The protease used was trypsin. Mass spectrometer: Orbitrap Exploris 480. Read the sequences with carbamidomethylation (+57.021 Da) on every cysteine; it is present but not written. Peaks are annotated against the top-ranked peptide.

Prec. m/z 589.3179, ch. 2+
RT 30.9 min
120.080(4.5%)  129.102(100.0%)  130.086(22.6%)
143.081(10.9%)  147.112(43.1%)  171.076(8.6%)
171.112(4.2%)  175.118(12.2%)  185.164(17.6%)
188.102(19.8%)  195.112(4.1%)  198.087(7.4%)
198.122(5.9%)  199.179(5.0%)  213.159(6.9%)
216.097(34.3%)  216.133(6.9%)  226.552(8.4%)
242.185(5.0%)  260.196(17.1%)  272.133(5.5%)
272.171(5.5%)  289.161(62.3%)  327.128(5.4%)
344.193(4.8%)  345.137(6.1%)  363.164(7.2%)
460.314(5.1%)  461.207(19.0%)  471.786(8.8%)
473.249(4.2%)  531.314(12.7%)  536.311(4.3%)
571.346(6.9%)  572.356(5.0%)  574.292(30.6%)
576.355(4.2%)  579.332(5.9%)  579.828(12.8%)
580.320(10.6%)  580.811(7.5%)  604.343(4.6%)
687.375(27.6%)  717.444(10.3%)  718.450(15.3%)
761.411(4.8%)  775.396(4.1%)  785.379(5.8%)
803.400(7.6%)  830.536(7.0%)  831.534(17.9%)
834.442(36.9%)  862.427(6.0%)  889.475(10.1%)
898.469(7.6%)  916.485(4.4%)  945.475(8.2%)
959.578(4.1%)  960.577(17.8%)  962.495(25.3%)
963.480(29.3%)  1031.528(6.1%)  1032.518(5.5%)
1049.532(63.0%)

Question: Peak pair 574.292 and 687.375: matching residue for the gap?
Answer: A gap of 113.083 fits leucine or isoleucine (L/I), residue mass 113.084.

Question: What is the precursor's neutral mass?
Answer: A neutral mass of 1176.621 Da follows from (m/z − 1.00728) × 2.

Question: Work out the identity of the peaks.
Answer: 175.118: y1; 289.161: y2; 461.207: y4; 574.292: y5; 687.375: y6; 834.442: y7; 962.495: y8; 1049.532: y9; 216.133: b2; 344.193: b3; 604.343: b5; 889.475: b8; 272.133: y2-NH3; 945.475: y8-NH3; 1031.528: y9-H2O; 198.122: b2-H2O; 473.249: b4-H2O; 363.164: internal SQF; 120.080: imm F

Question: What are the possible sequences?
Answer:
1. KSQFILGDNR [99%]
Another precursor seems to contribute: NTELKESILK [z=2] - 147.112: y1; 216.097: b2; 260.196: y2; 345.137: b3; 460.314: y4; 717.444: y6; 830.536: y7; 959.578: y8